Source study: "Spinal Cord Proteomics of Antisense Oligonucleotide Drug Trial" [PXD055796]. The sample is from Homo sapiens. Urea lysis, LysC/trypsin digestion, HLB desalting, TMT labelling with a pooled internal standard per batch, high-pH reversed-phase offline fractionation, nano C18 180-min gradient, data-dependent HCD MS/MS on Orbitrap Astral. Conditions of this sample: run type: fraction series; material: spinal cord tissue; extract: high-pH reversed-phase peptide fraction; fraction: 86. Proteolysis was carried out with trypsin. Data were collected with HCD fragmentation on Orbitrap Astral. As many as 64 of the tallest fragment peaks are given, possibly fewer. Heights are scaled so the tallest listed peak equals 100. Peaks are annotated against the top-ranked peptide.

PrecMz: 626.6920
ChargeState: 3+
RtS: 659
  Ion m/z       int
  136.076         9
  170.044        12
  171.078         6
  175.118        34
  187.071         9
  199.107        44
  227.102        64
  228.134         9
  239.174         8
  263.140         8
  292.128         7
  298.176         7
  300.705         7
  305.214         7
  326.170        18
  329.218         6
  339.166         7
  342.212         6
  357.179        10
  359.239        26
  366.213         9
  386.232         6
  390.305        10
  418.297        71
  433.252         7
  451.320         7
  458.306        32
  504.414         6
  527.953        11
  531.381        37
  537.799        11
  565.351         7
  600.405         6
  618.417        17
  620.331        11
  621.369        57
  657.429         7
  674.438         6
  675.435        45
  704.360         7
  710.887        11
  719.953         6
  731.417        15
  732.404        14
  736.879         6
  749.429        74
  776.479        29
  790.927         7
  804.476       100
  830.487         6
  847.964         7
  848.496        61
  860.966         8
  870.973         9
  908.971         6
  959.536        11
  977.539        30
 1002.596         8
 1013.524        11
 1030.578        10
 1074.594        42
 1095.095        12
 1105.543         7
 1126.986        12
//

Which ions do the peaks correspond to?
mz,ion
175.118,y1+ +R
359.239,y3+ +AL
458.306,y4+ +V
621.369,y5+ +Y
749.429,y6+ +Q
848.496,y7+ +V
977.539,y8+ +E
1074.594,y9+ +P
537.799,y9++
418.297,b1+ +[TMTpro]-L
531.381,b2+ +L
618.417,b3+ +S
675.435,b4+ +G
804.476,b5+ +E
1030.578,b7+ +PE
342.212,y3-NH3+
732.404,y6-NH3+
959.536,y8-H2O+
600.405,b3-H2O+
657.429,b4-H2O+
390.305,a1+
776.479,a5+
187.071,int(GE)
199.107,int(EP-CO)
227.102,int(EP)
228.134,int(VQ)
263.140,int(YV)
292.128,int(QY)
326.170,int(PEV)
136.076,immonium Y
305.214,whole tag

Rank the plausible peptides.
[TMTpro]-LLSGEPEVQYVALR (0.99)

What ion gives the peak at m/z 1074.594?
At m/z 1074.594: y9+, corresponding to the last 9 residues (PEVQYVALR), charge 1+.